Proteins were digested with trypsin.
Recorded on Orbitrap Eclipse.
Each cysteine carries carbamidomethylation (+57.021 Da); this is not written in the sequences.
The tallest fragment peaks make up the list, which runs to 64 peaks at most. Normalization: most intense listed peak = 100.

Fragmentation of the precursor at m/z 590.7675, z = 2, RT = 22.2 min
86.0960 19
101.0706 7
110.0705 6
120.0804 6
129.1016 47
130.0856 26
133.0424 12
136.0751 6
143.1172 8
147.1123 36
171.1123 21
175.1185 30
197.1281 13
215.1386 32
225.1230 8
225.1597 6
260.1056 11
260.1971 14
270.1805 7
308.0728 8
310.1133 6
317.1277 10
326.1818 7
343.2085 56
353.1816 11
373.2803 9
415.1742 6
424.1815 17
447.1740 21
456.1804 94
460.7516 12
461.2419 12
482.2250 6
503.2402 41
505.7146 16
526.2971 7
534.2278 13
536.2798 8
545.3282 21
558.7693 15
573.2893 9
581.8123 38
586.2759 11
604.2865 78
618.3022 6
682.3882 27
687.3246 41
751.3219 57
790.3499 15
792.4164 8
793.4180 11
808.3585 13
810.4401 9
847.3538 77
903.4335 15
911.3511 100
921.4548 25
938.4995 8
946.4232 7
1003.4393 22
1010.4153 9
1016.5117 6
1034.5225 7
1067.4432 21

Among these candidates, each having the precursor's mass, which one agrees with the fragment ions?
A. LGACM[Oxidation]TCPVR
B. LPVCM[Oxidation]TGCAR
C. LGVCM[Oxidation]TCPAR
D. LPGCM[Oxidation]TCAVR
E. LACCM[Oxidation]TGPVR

(C)

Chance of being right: 99%
Peak labels: 175.1185 is y1 | 343.2085 is y3 | 503.2402 is y4 | 604.2865 is y5 | 751.3219 is y6 | 911.3511 is y7 | 456.1804 is y7^2+ | 1010.4153 is y8 | 505.7146 is y8^2+ | 1067.4432 is y9 | 534.2278 is y9^2+ | 171.1123 is b2 | 270.1805 is b3 | 326.1818 is y3-NH3 | 586.2759 is y5-H2O | 687.3246 is y6-CH4SO | 847.3538 is y7-CH4SO | 424.1815 is y7-CH4SO^2+ | 447.1740 is y7-H2O^2+ | 946.4232 is y8-CH4SO | 1003.4393 is y9-CH4SO | 143.1172 is a2 | 558.7693 is parent-CH4SO^2+ | 260.1056 is int VC | 308.0728 is int CM[Oxidation] | 317.1277 is int GVC | 86.0960 is imm. L/I | 133.0424 is imm. C(cam)
Probably mixed in: ELQQHGDLLK (2+), giving 147.1123 is y1 | 260.1971 is y2 | 373.2803 is y3 | 545.3282 is y5 | 682.3882 is y6 | 808.3585 is b7 | 810.4401 is y7 | 938.4995 is y8 | 1034.5225 is b9